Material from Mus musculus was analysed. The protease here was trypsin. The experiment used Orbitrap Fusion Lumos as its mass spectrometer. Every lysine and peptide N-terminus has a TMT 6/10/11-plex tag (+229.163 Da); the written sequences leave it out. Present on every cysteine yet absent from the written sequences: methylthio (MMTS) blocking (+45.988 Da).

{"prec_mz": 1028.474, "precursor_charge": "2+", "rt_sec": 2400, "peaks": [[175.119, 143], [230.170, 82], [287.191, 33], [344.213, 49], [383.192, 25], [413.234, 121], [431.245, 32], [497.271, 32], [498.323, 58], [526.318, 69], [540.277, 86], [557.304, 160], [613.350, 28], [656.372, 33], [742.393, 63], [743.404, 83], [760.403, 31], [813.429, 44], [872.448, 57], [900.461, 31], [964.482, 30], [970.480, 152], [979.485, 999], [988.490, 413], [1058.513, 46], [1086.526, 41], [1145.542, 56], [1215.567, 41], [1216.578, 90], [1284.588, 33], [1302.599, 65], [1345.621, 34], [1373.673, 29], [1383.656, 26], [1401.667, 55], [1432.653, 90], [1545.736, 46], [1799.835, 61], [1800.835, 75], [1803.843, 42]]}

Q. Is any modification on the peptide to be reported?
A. Yes, it carries phosphorylation on S3.

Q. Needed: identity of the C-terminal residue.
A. R (arginine).

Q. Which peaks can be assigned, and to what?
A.
* 175.12 = y1
* 230.17 = cleaved tag
* 287.19 = b1
* 344.21 = b2
* 383.19 = int. PLGD
* 413.23 = b3-H3PO4
* 526.32 = b4-H3PO4
* 540.28 = y5-NH3
* 557.30 = y5
* 613.35 = b5-H3PO4
* 656.37 = y6
* 742.39 = b6-H3PO4
* 743.40 = y7
* 813.43 = b7-H3PO4
* 872.45 = y8
* 900.46 = b8-H3PO4
* 979.49 = parent-H3PO4²⁺
* 1058.51 = y10
* 1086.53 = b10-H3PO4
* 1145.54 = y11
* 1215.57 = b11-H3PO4
* 1216.58 = y12
* 1302.60 = b12-H3PO4
* 1345.62 = y13
* 1401.67 = b13-H3PO4
* 1432.65 = y14
* 1545.74 = y15

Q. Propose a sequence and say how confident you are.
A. GGS(ph)ISEASGEESVPLGDR (0.99)

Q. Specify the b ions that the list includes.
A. b1 and b2.

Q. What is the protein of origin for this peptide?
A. Junctional sarcoplasmic reticulum protein 1 (Jsrp1, Q3MI48), residues 221 to 238.

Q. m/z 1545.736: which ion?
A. Identity of m/z 1545.736: y15 - the last 15 residues (ISEASGEESVPLGDR), charge 1+.

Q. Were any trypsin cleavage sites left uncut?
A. None were missed.